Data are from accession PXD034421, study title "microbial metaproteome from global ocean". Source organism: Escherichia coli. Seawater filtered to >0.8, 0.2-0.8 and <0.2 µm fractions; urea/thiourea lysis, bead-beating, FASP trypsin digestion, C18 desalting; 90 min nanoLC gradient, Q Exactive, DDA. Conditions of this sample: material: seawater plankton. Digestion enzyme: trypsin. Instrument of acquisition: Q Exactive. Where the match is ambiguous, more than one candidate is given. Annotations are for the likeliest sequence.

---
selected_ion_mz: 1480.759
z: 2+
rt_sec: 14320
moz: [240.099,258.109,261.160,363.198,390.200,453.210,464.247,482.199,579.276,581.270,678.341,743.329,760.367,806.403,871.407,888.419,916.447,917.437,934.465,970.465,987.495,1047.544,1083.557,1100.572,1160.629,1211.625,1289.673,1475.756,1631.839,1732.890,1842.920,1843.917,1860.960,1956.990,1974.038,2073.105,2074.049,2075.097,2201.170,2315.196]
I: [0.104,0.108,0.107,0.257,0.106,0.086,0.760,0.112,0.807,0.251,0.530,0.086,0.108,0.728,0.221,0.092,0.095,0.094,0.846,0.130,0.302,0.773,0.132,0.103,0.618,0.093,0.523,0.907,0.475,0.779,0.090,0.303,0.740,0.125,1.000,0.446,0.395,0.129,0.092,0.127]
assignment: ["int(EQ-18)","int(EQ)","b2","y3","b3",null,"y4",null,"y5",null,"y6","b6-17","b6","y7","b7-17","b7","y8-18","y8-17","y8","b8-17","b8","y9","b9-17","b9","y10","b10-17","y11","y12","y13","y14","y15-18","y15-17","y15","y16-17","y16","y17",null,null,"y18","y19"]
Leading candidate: FLEQQNQVLQTK[+27.9949]WELLQQVDTSTR
Confidence: high, 90%
Mods: formylation on K12
Elemental formula: C130H206N36O43
Theoretical neutral mass: 2959.5039 Da
Precursor neutral mass: 2959.503 Da
Order taken from the database: F1-L2, S22-R24